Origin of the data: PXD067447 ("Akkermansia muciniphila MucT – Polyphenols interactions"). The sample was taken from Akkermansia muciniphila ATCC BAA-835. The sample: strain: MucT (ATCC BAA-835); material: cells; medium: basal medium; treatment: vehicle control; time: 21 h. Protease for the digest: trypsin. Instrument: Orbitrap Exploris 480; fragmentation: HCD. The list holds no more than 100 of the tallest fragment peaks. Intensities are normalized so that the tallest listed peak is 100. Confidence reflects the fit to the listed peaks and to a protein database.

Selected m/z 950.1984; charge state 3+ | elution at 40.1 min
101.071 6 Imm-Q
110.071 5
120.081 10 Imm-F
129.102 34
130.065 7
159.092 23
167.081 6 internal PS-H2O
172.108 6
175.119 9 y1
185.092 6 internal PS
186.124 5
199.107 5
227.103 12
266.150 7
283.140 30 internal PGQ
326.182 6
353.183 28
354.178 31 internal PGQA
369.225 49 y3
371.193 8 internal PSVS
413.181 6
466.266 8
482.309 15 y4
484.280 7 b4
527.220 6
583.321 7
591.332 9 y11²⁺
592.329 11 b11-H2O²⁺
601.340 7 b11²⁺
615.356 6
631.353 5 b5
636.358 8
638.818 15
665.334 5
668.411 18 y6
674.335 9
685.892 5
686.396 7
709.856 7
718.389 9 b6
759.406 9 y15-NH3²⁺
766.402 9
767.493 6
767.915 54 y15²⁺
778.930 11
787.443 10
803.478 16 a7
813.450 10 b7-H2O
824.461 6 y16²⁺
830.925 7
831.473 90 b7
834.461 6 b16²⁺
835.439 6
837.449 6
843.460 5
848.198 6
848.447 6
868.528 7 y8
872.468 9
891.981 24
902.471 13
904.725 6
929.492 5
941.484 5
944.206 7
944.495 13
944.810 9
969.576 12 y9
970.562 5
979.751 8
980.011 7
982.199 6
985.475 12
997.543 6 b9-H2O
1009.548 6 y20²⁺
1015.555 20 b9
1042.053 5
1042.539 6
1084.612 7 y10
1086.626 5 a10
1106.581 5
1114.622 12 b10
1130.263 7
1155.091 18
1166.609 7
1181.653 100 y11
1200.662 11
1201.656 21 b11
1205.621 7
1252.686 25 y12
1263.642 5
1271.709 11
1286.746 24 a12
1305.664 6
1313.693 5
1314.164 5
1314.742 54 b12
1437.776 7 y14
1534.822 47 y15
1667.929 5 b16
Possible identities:
* LRDVFSIPSVSLPGQAPDTTVSVLPPR (90%)
Formula: C128H210N34O39 | Theoretical neutral mass: 2847.5494 Da | Mass error: +8.4 ppm | Protein: Vitamin B12-dependent ribonucleotide reductase (Amuc_1970, B2UNR7) | Taxon: Akkermansia muciniphila